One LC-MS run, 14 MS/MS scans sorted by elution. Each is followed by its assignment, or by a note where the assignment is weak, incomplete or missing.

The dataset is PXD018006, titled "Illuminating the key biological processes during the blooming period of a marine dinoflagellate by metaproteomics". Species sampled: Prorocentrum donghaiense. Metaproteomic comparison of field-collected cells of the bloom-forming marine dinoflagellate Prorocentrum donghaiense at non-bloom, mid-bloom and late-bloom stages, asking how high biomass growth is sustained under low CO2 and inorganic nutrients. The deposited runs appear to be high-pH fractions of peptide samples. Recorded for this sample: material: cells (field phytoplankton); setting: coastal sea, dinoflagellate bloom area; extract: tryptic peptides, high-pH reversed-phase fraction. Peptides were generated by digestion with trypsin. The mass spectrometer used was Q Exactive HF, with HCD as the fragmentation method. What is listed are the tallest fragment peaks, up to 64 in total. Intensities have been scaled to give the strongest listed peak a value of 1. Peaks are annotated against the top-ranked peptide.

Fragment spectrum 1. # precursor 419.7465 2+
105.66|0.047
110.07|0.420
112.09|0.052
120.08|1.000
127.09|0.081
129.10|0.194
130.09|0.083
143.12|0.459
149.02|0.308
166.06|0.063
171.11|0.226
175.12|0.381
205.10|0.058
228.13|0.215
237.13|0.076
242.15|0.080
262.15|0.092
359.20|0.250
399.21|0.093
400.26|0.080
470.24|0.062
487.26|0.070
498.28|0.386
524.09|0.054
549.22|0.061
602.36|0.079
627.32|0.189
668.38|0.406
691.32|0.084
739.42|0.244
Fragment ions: 175.12 is y1+, 262.15 is y2+, 399.21 is y3+, 498.28 is y4+, 668.38 is y6+, 739.42 is y7+, 171.11 is b2+, 228.13 is b3+, 143.12 is a2+, 237.13 is int. VH, 242.15 is int. AGI, 110.07 is immonium H, 112.09 is immonium R-NH3
Rank 1: VAGIVHSR (almost certain, 98%)
Intensity explained: 53%

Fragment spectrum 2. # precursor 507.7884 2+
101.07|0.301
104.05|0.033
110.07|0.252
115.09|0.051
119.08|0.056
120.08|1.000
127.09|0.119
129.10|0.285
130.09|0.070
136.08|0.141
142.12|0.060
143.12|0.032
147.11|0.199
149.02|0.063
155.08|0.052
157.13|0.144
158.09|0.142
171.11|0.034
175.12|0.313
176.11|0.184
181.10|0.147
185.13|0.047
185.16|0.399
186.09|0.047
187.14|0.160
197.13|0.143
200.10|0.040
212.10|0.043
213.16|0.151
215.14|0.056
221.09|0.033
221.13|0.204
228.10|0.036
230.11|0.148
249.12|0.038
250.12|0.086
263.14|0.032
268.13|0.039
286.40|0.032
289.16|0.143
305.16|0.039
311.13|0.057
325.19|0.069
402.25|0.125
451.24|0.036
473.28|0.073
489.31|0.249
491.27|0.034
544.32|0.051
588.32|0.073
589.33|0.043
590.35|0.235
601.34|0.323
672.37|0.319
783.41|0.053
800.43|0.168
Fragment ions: 175.12 is y1+, 289.16 is y3+, 402.25 is y4+, 473.28 is y5+, 544.32 is y6+, 601.34 is y7+, 672.37 is y8+, 800.43 is y9+, 451.24 is y10++, 215.14 is b2+, 158.09 is y1-NH3+, 783.41 is y9-NH3+, 197.13 is b2-H2O+, 325.19 is b3-H2O+, 187.14 is a2+, 200.10 is int. AGA, 101.07 is immonium Q
Rank 1: LTQAGAALGGR (almost certain, 99%)
Intensity explained: 34%

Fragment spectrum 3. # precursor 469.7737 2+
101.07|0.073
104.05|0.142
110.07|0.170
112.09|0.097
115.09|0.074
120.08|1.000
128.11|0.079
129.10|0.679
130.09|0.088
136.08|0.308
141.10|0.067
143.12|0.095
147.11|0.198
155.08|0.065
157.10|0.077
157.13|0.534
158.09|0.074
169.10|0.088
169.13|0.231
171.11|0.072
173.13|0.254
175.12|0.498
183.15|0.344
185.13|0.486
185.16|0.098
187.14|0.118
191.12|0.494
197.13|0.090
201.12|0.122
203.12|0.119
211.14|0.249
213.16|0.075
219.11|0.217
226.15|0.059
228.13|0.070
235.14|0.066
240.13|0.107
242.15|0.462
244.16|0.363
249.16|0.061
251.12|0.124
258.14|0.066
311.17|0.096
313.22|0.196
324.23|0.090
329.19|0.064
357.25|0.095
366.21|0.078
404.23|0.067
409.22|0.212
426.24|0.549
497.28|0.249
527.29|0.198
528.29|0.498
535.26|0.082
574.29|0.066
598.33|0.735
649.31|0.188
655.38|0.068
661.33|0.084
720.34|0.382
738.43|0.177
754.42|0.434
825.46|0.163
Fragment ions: 175.12 is y1+, 426.24 is y4+, 497.28 is y5+, 598.33 is y6+, 754.42 is y8+, 185.13 is b2+, 242.15 is b3+, 158.09 is y1-NH3+, 409.22 is y4-NH3+, 157.13 is a2+, 240.13 is int. GVT-H2O, 258.14 is int. GVT, 112.09 is immonium R-NH3
Rank 1: AIGVTAPPGR (highly likely, 90%)
Intensity explained: 33%

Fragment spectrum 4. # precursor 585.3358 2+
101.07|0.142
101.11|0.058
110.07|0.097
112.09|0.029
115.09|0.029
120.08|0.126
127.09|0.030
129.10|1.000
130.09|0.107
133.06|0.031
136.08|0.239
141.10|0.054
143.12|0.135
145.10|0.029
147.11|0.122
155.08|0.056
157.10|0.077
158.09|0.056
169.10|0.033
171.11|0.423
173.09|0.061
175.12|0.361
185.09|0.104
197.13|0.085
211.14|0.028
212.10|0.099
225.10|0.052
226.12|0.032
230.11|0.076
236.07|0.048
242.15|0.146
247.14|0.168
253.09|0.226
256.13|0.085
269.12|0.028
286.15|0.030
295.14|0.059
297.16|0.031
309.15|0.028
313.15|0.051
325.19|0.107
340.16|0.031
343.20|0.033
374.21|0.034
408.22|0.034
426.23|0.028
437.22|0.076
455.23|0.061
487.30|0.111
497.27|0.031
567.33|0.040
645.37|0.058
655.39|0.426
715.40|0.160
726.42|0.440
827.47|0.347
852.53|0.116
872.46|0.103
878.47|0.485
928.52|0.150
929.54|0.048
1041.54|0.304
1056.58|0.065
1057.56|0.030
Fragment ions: 175.12 is y1+, 487.30 is y5+, 655.39 is y7+, 726.42 is y8+, 827.47 is y9+, 928.52 is y10+, 1056.58 is y12+, 171.11 is b2+, 242.15 is b3+, 343.20 is b4+, 158.09 is y1-NH3+, 325.19 is b4-H2O+, 426.23 is b5-H2O+, 497.27 is b6-H2O+, 143.12 is a2+, 212.10 is int. GAT-H2O, 230.11 is int. GAT, 297.16 is int. PAAG, 112.09 is immonium R-NH3
Rank 1: LGATTAAPAAGLR (almost certain, 99%)
Intensity explained: 39%

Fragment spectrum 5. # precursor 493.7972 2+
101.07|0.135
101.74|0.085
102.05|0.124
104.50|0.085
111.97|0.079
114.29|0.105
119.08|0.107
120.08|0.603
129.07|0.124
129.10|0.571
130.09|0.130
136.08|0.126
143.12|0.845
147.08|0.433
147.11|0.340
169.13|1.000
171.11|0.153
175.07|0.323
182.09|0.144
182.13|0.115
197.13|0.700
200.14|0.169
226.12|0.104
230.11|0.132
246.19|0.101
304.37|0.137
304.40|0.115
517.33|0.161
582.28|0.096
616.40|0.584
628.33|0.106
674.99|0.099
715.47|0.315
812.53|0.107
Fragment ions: 147.11 is y1+, 246.19 is y2+, 517.33 is y5+, 616.40 is y6+, 715.47 is y7+, 812.53 is y8+, 175.07 is b2+, 129.10 is y1-H2O+, 130.09 is y1-NH3+, 147.08 is a2+
Rank 1: SSPVVLGTVK (highly likely, 95%)
Intensity explained: 36%

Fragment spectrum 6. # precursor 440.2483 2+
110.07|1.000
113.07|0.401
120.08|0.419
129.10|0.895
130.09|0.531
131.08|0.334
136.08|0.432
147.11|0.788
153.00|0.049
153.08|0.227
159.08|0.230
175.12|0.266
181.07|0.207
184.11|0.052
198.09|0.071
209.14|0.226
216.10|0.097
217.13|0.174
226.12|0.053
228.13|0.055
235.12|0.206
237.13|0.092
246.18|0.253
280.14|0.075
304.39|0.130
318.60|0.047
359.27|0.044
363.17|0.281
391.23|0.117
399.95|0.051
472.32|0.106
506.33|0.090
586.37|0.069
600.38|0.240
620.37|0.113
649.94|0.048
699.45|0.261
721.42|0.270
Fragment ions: no ion series assigned
Rank 1: unassigned

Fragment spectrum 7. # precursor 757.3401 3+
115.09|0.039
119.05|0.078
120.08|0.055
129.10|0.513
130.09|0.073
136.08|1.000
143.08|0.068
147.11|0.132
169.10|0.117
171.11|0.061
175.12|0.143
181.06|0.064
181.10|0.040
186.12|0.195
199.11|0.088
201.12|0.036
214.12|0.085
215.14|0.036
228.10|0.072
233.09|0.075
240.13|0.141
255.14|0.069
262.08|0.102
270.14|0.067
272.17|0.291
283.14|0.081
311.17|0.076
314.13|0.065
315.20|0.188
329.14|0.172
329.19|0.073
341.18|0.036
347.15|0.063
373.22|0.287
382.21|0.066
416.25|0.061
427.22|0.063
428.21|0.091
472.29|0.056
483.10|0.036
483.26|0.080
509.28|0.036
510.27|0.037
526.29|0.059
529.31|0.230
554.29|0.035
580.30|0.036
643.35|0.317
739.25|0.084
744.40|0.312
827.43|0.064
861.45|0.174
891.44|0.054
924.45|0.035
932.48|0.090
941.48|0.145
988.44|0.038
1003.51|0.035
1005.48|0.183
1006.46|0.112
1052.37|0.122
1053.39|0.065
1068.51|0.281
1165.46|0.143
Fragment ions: no ion series assigned
Rank 1: unidentified

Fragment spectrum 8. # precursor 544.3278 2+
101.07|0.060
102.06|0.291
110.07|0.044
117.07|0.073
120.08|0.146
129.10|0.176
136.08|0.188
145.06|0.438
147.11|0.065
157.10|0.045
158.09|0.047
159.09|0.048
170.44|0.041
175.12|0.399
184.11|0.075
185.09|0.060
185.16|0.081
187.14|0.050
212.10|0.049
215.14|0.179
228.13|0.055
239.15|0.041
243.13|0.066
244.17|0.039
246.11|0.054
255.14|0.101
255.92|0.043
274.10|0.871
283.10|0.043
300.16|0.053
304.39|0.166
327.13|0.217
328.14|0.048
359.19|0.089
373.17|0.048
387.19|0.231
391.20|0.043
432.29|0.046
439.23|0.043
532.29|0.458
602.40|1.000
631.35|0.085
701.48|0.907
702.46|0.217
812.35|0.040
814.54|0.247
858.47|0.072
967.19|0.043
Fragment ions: no ion series assigned
Rank 1: no confident match

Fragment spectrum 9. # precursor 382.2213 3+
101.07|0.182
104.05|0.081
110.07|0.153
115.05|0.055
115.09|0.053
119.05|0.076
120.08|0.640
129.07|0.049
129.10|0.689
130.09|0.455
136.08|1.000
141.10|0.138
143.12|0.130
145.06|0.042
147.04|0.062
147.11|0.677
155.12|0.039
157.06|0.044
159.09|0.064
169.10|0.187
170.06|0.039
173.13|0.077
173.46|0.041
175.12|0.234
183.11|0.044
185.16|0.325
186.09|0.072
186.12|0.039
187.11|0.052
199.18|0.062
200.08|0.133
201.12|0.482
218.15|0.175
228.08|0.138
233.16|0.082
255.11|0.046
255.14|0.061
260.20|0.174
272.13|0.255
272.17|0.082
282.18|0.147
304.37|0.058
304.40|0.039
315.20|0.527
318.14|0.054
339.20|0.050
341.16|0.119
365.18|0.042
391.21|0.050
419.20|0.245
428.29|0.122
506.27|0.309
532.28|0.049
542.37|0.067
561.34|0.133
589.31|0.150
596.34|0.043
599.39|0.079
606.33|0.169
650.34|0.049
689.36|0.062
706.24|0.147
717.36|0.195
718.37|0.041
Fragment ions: 147.11 is y1+, 218.15 is y2+, 315.20 is y3+, 428.29 is y4+, 272.13 is b2+, 419.20 is b3+, 532.28 is b4+, 589.31 is b5+, 717.36 is b6+, 129.10 is y1-H2O+, 130.09 is y1-NH3+, 201.12 is y2-NH3+, 596.34 is y6-NH3+, 255.11 is b2-NH3+, 391.21 is a3+, 282.18 is int. LPA, 339.20 is int. QLP, 101.07 is immonium Q, 120.08 is immonium F
Rank 1: DRFLGQLPAK (almost certain, 99%)
Intensity explained: 50%

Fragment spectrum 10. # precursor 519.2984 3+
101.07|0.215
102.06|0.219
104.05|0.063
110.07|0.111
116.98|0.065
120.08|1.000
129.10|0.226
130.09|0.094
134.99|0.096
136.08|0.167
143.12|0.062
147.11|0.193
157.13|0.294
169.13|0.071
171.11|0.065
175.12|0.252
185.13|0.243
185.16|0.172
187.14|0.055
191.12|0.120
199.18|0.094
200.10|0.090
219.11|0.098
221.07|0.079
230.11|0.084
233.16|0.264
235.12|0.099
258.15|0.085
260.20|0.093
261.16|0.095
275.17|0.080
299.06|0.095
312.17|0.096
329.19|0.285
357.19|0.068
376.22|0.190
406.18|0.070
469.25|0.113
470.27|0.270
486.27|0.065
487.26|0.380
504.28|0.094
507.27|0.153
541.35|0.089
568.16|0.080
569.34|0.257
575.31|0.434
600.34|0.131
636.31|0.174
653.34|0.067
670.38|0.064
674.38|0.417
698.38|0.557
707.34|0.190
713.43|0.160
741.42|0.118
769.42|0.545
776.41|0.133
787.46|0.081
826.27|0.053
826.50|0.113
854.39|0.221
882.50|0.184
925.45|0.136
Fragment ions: no ion series assigned
Rank 1: unassigned

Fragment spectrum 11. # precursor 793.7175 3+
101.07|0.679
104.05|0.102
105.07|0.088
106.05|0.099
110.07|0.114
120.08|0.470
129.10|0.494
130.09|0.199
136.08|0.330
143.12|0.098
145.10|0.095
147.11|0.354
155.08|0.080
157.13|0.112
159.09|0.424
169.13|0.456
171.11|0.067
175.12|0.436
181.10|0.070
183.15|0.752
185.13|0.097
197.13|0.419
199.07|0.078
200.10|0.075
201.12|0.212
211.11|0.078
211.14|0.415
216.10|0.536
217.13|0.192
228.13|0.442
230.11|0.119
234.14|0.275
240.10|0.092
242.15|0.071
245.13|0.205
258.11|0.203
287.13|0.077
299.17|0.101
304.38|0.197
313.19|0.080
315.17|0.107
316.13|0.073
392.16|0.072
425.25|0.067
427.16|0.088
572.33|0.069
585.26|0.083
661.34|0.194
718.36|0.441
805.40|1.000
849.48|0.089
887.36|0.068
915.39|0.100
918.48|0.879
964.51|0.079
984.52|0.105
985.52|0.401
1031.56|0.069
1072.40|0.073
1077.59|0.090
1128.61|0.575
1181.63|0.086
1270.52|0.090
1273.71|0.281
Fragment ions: no ion series assigned
Rank 1: no peptide assigned

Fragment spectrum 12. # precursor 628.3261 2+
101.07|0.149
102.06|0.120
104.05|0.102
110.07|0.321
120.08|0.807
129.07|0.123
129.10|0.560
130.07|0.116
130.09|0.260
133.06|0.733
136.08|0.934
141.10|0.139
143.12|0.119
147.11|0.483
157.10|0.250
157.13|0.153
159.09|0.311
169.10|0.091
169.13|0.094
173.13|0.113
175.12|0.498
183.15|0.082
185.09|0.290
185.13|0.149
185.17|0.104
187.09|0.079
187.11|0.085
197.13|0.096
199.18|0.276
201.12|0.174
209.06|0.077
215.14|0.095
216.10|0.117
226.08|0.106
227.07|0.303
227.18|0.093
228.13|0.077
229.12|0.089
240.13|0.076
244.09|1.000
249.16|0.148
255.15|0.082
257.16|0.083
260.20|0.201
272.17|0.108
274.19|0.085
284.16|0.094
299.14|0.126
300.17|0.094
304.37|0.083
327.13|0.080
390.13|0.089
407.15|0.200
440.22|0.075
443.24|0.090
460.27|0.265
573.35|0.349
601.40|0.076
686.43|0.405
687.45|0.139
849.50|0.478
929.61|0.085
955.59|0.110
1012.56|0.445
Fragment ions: 175.12 is y1+, 274.19 is y2+, 460.27 is y3+, 573.35 is y4+, 686.43 is y5+, 849.50 is y6+, 1012.56 is y7+, 244.09 is b2+, 407.15 is b3+, 257.16 is y2-NH3+, 443.24 is y3-NH3+, 226.08 is b2-H2O+, 227.07 is b2-NH3+, 390.13 is b3-NH3+, 216.10 is a2+, 199.18 is int. II-CO, 227.18 is int. II, 272.17 is int. IW-CO, 299.14 is int. YY-CO, 300.17 is int. IW, 327.13 is int. YY, 440.22 is int. YYI, 101.07 is immonium Q, 136.08 is immonium Y, 159.09 is immonium W
Rank 1: DQYYIIWVR (almost certain, 99%)
Intensity explained: 49%

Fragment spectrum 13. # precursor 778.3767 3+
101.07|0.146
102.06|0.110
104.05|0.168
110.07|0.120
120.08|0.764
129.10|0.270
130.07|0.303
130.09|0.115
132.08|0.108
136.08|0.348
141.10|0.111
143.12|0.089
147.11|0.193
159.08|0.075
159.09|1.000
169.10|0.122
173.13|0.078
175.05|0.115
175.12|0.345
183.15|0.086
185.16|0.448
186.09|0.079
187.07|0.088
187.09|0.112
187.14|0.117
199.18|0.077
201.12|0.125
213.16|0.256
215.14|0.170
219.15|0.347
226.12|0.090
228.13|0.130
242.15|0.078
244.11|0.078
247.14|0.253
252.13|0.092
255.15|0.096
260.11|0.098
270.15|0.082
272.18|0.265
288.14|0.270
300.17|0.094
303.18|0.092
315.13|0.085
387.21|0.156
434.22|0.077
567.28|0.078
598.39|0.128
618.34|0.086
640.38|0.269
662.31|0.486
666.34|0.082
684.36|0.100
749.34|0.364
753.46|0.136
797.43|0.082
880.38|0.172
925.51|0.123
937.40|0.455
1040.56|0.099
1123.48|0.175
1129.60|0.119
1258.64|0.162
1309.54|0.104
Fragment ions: 175.12 is y1+, 303.18 is y2+, 434.22 is y3+, 662.31 is y5+, 749.34 is y6+, 880.38 is y7+, 937.40 is y8+, 1123.48 is y9+, 1309.54 is y11+, 213.16 is b2+, 684.36 is b7+, 797.43 is b8+, 666.34 is b7-H2O+, 185.16 is a2+, 252.13 is int. PAT-H2O, 270.15 is int. PAT, 315.13 is int. QGE, 101.07 is immonium Q, 102.06 is immonium E, 104.05 is immonium M, 159.09 is immonium W
Rank 1: LVDSPATLVQGEWGMSPMMQR (almost certain, 99%)
Intensity explained: 42%

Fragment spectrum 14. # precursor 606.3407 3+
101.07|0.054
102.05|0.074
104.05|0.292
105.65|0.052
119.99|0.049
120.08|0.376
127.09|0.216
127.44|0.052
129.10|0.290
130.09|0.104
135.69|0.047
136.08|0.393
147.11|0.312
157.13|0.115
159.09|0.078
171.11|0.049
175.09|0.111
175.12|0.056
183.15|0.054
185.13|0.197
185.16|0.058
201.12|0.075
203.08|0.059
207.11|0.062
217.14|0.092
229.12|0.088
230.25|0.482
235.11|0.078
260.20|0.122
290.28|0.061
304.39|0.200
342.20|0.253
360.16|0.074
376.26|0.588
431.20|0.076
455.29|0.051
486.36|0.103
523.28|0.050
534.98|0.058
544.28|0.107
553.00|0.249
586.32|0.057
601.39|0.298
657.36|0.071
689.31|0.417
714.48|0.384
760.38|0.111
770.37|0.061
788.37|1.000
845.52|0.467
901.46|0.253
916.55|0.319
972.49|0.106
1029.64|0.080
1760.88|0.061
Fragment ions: no ion series assigned
Rank 1: unknown